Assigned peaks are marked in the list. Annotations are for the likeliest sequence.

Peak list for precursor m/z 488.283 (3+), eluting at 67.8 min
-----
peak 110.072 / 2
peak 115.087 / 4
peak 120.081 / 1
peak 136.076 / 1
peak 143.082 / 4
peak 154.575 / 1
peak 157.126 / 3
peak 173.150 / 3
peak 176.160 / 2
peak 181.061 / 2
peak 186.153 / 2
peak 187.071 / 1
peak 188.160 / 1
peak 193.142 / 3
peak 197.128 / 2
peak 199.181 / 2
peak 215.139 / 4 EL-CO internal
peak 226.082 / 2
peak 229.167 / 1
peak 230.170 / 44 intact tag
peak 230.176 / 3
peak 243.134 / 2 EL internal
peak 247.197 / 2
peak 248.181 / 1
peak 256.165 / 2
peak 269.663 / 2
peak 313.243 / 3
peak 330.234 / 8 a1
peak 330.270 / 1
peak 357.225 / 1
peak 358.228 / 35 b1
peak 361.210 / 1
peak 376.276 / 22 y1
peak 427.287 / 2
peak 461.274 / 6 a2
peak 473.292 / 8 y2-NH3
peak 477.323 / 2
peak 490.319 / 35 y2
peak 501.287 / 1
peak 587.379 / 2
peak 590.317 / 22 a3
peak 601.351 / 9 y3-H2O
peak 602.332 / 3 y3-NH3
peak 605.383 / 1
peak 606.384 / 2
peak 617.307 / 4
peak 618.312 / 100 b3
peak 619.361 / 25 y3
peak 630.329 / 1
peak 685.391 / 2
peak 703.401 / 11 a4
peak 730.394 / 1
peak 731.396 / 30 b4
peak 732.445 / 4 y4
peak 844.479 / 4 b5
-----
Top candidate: (tmt)-QMELLENK(tmt) (secure)
Chemical formula: C58[13C]8H113N13[15N]2O19S
Matched intensity: 83%
Precursor neutral mass: 1461.827 Da
Order taken from the database: M2-E3

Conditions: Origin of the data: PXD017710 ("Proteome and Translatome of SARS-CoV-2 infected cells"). The biological material was derived from Homo sapiens. Sample details: run type: fraction series; material: cells; fraction: 4. The proteins were cleaved with trypsin. The instrument was Q Exactive HF, and the fragmentation method was HCD.